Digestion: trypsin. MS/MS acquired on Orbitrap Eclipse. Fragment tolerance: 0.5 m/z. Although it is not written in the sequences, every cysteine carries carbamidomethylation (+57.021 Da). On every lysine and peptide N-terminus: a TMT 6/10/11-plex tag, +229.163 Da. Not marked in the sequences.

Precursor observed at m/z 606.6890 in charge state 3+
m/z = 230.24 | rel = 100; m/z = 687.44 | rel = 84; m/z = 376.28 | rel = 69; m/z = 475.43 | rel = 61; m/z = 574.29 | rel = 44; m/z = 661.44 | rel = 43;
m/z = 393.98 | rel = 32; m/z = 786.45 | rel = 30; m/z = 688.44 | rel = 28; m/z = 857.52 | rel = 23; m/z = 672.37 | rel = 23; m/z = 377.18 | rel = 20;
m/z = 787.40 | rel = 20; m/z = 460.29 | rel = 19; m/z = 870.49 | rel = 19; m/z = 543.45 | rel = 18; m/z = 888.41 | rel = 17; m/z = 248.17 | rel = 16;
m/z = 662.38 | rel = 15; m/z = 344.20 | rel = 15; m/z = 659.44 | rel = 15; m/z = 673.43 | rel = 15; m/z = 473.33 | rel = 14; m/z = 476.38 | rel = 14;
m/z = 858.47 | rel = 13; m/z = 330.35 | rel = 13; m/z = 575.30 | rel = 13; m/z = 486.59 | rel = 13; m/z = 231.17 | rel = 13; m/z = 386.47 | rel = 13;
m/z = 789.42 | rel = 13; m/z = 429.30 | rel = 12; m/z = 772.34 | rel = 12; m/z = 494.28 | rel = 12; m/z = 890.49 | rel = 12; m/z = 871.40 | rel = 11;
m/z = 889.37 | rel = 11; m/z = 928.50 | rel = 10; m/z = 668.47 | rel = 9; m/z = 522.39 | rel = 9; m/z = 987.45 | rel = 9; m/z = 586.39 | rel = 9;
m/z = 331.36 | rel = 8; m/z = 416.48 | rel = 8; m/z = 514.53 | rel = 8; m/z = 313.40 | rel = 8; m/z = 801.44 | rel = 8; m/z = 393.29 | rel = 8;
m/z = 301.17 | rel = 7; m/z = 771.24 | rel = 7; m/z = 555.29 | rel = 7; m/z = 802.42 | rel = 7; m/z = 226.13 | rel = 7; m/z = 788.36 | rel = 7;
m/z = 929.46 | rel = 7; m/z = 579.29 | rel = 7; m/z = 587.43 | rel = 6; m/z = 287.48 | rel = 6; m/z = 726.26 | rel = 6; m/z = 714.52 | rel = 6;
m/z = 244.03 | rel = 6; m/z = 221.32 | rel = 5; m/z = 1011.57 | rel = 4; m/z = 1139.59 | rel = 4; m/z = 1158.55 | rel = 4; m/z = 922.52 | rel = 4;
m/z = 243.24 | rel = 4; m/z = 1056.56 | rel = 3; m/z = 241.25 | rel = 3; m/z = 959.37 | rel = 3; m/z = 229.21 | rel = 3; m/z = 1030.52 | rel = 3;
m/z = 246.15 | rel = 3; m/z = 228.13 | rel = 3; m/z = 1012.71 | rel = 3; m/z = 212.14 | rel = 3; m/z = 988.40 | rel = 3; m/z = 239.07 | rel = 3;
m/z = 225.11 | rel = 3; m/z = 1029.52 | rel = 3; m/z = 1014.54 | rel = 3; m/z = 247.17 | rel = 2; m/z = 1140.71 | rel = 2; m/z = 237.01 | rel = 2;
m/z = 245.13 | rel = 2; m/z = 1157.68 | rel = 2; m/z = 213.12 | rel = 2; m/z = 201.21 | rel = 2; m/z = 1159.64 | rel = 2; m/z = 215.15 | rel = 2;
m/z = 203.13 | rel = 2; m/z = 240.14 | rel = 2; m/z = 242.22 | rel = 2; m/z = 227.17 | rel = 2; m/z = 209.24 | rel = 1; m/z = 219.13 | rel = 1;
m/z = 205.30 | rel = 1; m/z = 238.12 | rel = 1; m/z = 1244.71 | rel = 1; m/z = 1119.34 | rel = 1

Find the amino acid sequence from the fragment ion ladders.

The precursor is at m/z 606.6890, its charge is 3+, and its neutral mass is 1817.045 Da.

y series from the C-terminal end, starting value H2O + H+ (19.018):
y1 376.28: +357.26 = K(+229.16)
y2 475.43: +99.15 = V
y3 661.44: +186.01 = W
y4 789.42: +127.98 = Q
y5 890.49: +101.07 = T
y ion 1244.71: +354.22 = unidentified residues
Spacing between the final y ion and MH+: 573.34 = unidentified residues

b-ion series, N-terminus onward, starting at 1.007 (a proton):
b2 460.29: +459.28 = tentatively D + D, or E + T, or M + V, after taking off the terminal +229.16, order unknown
b3 574.29: +114.00 = N
b4 687.44: +113.15 = L/I
b5 786.45: +99.01 = V
b6 857.52: +71.07 = A
b7 928.50: +70.98 = A
b8 1029.52: +101.02 = T
b9 1157.68: +128.16 = Q
Delta mass, final b ion to full peptide (MH+ minus water): 642.36 = unidentified residues

Sequence with mass gaps: [gap 459.28]NLVAATQWVK. Leu and Ile weigh the same, so both are written L.

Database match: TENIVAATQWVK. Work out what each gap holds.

- [+229.1629]-TE: calculated 459.253, observed 459.28
Whole peptide: calculated 1817.045 Da, measured 1817.045.

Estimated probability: 99%
Annotated peaks:
| m/z | ion |
|---|---|
| 376.28 | y1+ |
| 377.18 | y1+ iso1 |
| 393.98 | b5++ |
| 429.30 | b6++ |
| 460.29 | b2+ |
| 475.43 | y2+ |
| 476.38 | y2+ iso1 |
| 574.29 | b3+ |
| 575.30 | b3+ iso1 |
| 579.29 | b9++ |
| 659.44 | a4+ |
| 661.44 | y3+ |
| 662.38 | y3+ iso1 |
| 672.37 | b10++ |
| 687.44 | b4+ |
| 688.44 | b4+ iso1 |
| 786.45 | b5+ |
| 787.40 | b5+ iso1 |
| 789.42 | y4+ |
| 857.52 | b6+ |
| 858.47 | b6+ iso1 |
| 890.49 | y5+ |
| 928.50 | b7+ |
| 929.46 | b7+ iso1 |
| 1011.57 | b8-H2O+ |
| 1012.71 | b8-H2O+ iso1 |
| 1029.52 | b8+ |
| 1157.68 | b9+ |
| 1244.71 | y9+ |